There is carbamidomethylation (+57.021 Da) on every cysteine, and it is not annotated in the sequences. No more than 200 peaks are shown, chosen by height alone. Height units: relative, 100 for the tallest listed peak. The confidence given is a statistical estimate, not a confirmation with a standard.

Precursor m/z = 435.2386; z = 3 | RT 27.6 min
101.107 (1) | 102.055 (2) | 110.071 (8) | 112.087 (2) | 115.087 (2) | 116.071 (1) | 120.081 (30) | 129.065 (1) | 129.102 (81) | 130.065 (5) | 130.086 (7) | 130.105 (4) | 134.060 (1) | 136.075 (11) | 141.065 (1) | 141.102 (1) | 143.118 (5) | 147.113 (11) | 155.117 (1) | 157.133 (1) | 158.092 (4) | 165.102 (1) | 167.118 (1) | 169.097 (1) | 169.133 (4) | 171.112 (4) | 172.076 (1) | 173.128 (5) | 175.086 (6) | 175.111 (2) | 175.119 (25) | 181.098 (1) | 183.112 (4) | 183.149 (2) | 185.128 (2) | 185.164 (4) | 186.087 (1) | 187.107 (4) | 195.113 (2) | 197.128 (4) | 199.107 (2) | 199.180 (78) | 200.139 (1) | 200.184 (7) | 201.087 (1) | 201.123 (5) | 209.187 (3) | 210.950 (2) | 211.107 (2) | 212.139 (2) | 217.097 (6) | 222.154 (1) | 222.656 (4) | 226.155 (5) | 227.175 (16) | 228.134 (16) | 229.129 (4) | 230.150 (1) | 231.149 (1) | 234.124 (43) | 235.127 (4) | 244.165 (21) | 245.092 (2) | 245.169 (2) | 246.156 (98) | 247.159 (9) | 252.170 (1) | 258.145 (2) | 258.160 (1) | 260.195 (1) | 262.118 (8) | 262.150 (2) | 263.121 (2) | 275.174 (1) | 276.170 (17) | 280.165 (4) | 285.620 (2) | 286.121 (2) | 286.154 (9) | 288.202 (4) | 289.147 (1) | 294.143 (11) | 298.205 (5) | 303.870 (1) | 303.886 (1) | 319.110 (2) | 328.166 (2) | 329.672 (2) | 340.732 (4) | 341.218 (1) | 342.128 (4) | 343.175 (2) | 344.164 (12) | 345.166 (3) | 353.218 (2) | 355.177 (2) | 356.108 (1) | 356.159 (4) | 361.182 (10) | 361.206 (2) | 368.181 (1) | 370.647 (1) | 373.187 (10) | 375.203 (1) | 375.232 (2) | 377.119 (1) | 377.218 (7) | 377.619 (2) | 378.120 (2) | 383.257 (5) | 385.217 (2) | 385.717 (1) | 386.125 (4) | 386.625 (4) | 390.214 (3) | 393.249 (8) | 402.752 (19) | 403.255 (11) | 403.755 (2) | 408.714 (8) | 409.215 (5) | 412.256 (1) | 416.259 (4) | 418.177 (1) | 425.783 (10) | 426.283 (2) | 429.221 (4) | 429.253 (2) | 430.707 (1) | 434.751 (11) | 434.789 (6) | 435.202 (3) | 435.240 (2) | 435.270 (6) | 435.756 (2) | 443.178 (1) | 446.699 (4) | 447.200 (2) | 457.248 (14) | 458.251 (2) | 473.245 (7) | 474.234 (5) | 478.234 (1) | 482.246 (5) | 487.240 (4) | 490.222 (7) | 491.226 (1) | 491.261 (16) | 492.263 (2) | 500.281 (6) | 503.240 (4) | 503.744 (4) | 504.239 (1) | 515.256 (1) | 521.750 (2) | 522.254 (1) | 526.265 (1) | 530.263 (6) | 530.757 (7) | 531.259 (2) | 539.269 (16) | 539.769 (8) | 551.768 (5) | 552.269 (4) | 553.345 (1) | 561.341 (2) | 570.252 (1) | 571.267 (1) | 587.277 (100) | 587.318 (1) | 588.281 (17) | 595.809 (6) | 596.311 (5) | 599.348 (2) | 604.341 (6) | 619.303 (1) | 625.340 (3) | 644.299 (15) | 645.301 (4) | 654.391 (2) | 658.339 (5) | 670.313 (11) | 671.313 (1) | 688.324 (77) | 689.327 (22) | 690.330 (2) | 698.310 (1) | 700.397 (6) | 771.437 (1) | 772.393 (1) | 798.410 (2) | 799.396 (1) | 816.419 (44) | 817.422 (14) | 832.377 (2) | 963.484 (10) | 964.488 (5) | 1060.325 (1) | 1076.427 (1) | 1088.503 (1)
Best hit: IINFKTPEDAR [0.99]
Modified residues: none
Formula: C58H94N16O18
Precursor mass error: +0.6 ppm
Matched intensity: 60%
Bonds covered: 10 of 10
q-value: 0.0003
Source protein: Intermembrane lipid transfer protein VPS13A (VPS13A, Q96RL7)
Position in protein: 3148-3158
Protein's organism: Homo sapiens
Precursor neutral mass: 1302.694 Da
Marked peaks: 101.107: K immonium, 102.055: E immonium, 112.087: R-NH3 immonium, 120.081: F immonium, 158.092: y1-NH3, 171.112: int(TP-CO), 175.119: y1, 181.098: int(TP-H2O), 199.107: int(TP), 199.180: a2, 200.139: int(IN-CO), 200.184: a2 13C, 212.139: int(KT-H2O), 227.175: b2, 228.134: int(IN), 229.129: y2-NH3, 230.150: int(KT), 234.124: int(NF-CO), 235.127: int(NF-CO) 13C, 246.156: y2, 247.159: y2 13C, 262.118: int(NF), 263.121: int(NF) 13C, 276.170: int(FK), 294.143: y5 2+, 341.218: b3, 342.128: int(PED), 343.175: y3-H2O, 361.182: y3, 375.203: int(INF), 377.218: int(FKT), 390.214: int(NFK), 408.714: y7 2+, 409.215: y7 2+ 13C, 435.240: precursor 3+, 443.178: int(TPED), 473.245: y8-H2O 2+, 482.246: y8 2+, 490.222: y4, 491.226: y4 13C, 491.261: int(NFKT), 492.263: int(NFKT) 13C, 530.263: y9-H2O 2+, 530.757: y9-NH3 2+, 531.259: y9-NH3 2+ 13C, 539.269: y9 2+, 539.769: y9 2+ 13C, 570.252: y5-NH3, 587.277: y5, 588.281: y5 13C, 595.809: y10 2+, 596.311: y10 2+ 13C, 599.348: b5-NH3, 670.313: y6-H2O, 671.313: y6-H2O 13C, 688.324: y6, 689.327: y6 13C, 690.330: y6 13C2, 700.397: b6-NH3, 798.410: y7-H2O, 799.396: y7-NH3, 816.419: y7, 817.422: y7 13C, 963.484: y8, 964.488: y8 13C

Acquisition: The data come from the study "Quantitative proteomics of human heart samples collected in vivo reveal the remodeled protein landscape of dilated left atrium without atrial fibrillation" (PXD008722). Taxonomy: Homo sapiens. Experimental condition: material: right atrium biopsy; clinical group: mitral valve regurgitation; fraction: 11. Enzymatic digestion was performed using trypsin. Precursors were fragmented using HCD; instrument: Q Exactive.